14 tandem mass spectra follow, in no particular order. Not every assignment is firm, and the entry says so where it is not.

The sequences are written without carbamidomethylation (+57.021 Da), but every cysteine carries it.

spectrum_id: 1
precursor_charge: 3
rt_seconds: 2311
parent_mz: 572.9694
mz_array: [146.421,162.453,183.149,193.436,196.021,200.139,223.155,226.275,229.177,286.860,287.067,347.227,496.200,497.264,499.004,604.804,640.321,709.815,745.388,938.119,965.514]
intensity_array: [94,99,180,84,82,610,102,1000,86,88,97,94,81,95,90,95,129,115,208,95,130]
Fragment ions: no ion series assigned
Top hit: no peptide assigned

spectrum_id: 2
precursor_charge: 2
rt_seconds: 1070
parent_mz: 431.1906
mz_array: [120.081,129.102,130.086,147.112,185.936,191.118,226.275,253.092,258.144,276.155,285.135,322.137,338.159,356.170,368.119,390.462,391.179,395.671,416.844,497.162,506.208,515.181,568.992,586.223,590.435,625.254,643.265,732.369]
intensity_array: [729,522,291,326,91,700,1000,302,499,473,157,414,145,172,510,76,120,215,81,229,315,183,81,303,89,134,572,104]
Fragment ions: no ion series assigned
Top hit: none found

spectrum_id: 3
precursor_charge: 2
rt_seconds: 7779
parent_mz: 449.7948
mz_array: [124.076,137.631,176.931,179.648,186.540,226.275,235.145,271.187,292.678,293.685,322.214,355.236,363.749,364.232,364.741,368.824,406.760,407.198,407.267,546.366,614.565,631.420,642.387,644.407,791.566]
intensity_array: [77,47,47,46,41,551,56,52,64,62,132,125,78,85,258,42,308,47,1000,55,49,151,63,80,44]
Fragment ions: no ion series assigned
Top hit: no reliable match

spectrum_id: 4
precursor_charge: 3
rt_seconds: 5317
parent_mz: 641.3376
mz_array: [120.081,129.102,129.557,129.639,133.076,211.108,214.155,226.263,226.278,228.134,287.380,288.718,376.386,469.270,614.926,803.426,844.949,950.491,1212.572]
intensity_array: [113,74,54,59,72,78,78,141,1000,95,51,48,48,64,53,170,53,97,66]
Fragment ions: no ion series assigned
Top hit: unassigned

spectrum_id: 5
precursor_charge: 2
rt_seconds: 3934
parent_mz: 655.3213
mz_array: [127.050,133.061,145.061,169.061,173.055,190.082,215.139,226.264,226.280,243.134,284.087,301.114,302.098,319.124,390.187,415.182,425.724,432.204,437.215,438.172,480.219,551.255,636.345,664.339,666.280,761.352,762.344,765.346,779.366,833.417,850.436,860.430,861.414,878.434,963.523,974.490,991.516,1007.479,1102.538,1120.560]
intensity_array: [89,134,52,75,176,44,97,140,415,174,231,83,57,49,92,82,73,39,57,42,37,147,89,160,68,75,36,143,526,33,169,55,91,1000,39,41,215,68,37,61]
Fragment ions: no ion series assigned
Top hit: unidentified

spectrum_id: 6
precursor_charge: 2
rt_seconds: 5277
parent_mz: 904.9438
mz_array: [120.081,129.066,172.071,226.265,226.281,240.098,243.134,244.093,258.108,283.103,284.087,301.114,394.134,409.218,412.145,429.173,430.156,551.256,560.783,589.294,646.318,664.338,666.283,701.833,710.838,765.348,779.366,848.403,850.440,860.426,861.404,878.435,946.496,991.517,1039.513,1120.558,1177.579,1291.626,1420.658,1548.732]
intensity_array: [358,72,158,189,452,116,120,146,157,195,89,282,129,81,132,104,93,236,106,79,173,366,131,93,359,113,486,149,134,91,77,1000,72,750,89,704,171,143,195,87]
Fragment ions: no ion series assigned
Top hit: not identified

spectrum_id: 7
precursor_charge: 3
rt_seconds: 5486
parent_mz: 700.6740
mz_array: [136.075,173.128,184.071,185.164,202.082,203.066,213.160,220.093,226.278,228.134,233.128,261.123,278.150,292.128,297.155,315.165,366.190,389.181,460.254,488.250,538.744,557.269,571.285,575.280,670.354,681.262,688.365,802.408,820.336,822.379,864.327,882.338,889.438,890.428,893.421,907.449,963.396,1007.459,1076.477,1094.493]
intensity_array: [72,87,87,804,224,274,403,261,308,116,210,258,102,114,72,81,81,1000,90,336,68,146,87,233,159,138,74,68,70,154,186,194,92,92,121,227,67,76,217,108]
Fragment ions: no ion series assigned
Top hit: no peptide assigned

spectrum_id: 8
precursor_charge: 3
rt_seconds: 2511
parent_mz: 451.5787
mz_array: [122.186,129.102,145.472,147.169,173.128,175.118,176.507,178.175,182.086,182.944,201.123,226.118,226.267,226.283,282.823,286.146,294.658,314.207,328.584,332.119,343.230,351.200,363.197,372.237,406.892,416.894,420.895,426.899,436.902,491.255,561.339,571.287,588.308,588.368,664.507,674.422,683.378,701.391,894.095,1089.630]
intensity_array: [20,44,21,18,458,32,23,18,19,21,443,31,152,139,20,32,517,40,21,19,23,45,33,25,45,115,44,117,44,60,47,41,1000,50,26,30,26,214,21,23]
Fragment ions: no ion series assigned
Top hit: unidentified

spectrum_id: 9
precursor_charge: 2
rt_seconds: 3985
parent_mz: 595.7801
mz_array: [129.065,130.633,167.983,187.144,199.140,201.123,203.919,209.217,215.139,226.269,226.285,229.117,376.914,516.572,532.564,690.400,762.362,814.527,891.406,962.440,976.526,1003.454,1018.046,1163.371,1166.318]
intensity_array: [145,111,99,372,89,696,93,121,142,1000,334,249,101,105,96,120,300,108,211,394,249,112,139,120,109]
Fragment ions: a2 (201.123); b2 (229.117); y6 (762.362); y7 (891.406); y8 (962.440)
Top hit: DIAESIEEER (probable)
Explained intensity: 33%; Bonds covered: 3 of 9; Order taken from the database: D1-I2, S5-R10

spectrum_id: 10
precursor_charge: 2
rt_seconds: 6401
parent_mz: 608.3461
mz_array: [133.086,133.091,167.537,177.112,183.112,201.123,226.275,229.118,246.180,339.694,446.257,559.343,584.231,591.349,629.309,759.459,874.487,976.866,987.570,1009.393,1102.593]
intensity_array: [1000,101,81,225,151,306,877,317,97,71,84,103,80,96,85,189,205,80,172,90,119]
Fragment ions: no ion series assigned
Top hit: unidentified

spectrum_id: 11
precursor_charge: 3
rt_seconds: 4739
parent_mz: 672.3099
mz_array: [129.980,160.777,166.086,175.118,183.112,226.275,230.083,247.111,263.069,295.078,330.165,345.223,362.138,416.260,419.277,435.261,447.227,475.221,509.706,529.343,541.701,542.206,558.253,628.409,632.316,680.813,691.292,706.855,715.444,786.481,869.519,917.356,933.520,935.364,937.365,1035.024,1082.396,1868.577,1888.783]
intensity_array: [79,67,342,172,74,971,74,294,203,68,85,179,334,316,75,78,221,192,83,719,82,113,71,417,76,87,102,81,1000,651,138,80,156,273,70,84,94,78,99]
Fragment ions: no ion series assigned
Top hit: no peptide assigned

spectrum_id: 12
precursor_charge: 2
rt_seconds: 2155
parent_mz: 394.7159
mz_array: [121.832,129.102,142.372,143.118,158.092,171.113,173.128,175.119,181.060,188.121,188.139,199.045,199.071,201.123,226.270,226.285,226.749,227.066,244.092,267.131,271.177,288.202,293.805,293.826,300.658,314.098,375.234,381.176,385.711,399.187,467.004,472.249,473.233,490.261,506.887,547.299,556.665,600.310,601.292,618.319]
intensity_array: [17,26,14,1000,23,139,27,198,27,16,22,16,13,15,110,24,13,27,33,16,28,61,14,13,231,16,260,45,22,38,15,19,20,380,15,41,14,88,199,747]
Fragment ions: a2 (143.118); y1-NH3 (158.092); b2 (171.113); int SL-CO (173.128); y1 (175.119); int SL (201.123); int QD (244.092); a3 (271.177); y2 (288.202); y5-H2O 2+ (300.658); y3 (375.234); parent-H2O 2+ (385.711); y4-H2O (472.249); y4-NH3 (473.233); y4 (490.261); y5-H2O (600.310); y5-NH3 (601.292); y5 (618.319)
Top hit: AVQDSLR (probable)
Explained intensity: 86%; Bonds covered: 5 of 6; Order taken from the database: A1-V2

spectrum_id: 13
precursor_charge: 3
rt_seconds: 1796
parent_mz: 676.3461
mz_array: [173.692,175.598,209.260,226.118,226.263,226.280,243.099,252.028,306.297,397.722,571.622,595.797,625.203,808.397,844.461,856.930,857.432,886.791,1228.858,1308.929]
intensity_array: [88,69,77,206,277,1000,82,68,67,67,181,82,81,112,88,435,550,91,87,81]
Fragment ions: no ion series assigned
Top hit: none found

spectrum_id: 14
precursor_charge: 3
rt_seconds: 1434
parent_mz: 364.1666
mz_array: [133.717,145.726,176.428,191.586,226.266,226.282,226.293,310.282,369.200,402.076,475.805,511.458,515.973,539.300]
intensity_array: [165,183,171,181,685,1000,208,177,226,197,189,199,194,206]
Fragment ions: y3 (369.200); y5 (539.300)
Top hit: CGGGGYGIHGR (possible)

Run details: Species listed for the study: Synechocystis sp. PCC 6803 and Chlamydomonas reinhardtii. Experimental condition: extract: co-immunoprecipitation eluate, in-gel trypsin digest. The proteins underwent trypsin digestion. Ions fragmented via HCD.